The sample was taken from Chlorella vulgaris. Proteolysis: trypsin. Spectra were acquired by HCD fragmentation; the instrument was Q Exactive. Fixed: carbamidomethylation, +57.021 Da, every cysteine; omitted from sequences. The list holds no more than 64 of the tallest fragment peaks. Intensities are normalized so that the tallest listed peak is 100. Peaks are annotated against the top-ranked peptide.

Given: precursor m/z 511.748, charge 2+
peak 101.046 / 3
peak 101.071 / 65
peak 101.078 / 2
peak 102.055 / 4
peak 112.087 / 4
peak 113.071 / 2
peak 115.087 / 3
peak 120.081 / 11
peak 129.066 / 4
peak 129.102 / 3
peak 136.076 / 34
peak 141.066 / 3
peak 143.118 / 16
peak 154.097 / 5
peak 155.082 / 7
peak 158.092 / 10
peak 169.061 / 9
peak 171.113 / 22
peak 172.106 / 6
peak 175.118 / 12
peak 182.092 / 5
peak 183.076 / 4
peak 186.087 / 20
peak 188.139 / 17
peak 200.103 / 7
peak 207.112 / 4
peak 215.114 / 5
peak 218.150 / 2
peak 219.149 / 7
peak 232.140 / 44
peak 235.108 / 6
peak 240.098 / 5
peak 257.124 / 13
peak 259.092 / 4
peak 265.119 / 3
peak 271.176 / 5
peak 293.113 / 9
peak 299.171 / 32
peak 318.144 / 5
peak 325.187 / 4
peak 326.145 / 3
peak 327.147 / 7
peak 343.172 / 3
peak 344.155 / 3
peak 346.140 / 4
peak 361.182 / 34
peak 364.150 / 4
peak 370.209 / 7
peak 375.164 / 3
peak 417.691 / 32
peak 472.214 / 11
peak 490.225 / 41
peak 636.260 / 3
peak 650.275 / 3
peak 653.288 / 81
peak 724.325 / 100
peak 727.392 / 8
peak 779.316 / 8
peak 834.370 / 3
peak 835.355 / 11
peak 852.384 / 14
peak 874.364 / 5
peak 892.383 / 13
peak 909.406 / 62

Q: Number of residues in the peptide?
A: 9 amino acid residues.

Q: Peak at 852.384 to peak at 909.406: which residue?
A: Spacing 57.022 -> glycine (G), residue mass 57.021.

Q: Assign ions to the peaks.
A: 101.071 imm(Q); 102.055 imm(E); 112.087 imm(R-NH3); 136.076 imm(Y); 143.118 a2; 158.092 y1-NH3; 171.113 b2; 172.106 int. QA-CO; 175.118 y1; 186.087 int. GQ; 200.103 int. QA; 207.112 int. AY-CO; 215.114 y2-NH3; 232.140 y2; 235.108 int. AY; 257.124 int. GQA; 259.092 int. EE; 265.119 int. YE-CO; 271.176 a3; 293.113 int. YE; 299.171 b3; 318.144 y5-H2O++; 327.147 y5++; 343.172 y3-H2O; 344.155 y3-NH3; 346.140 int. AYE-H2O; 361.182 y3; 364.150 int. AYE; 370.209 b4; 417.691 y7-H2O++; 472.214 y4-H2O; 490.225 y4; 636.260 y5-NH3; 653.288 y5; 724.325 y6; 834.370 y7-H2O; 835.355 y7-NH3; 852.384 y7; 892.383 y8-NH3; 909.406 y8

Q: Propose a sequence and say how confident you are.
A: LGQAYEEGR, 99%

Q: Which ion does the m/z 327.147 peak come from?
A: Peak m/z 327.147 -> y5++: the last 5 residues (YEEGR), charge 2+.

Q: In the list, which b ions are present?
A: b2, b3 and b4.

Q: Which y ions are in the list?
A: y1, y2, y3, y4, y5, y6, y7 and y8.